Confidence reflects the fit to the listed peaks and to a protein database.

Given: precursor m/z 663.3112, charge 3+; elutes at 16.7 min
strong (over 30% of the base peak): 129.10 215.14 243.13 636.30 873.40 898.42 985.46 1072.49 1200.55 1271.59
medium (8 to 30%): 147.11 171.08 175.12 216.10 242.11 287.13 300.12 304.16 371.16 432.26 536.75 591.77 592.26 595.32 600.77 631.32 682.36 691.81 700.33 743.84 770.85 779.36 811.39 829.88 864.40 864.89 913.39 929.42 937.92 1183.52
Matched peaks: [(175.12, "y(1)"), (215.14, "a(2)"), (216.10, "internal SQ"), (243.13, "b(2)"), (287.13, "y(2)-NH3"), (304.16, "y(2)"), (432.26, "y(3)"), (536.75, "y(9) 2+"), (591.77, "y(10)-H2O 2+"), (592.26, "y(10)-NH3 2+"), (595.32, "y(4)"), (600.77, "y(10) 2+"), (636.30, "y(11) 2+"), (682.36, "y(5)"), (691.81, "y(12)-NH3 2+"), (700.33, "y(12) 2+"), (743.84, "y(13) 2+"), (770.85, "y(14)-NH3 2+"), (779.36, "y(14) 2+"), (811.39, "y(6)"), (829.88, "y(15) 2+"), (864.40, "y(16)-H2O 2+"), (864.89, "y(16)-NH3 2+"), (873.40, "y(16) 2+"), (898.42, "y(7)"), (929.42, "y(17)-NH3 2+"), (937.92, "y(17) 2+"), (985.46, "y(8)"), (1072.49, "y(9)"), (1183.52, "y(10)-NH3"), (1200.55, "y(10)"), (1271.59, "y(11)")]
Best candidate: IESTASQAQSSSESYKER
Certainty: 99%
Calculated mass: 1986.9130 Da | Precursor mass error: -0.6 ppm | Observed mass: 1986.912 Da

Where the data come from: Fragmentation | HCD. These are synthetic peptides, not a digest.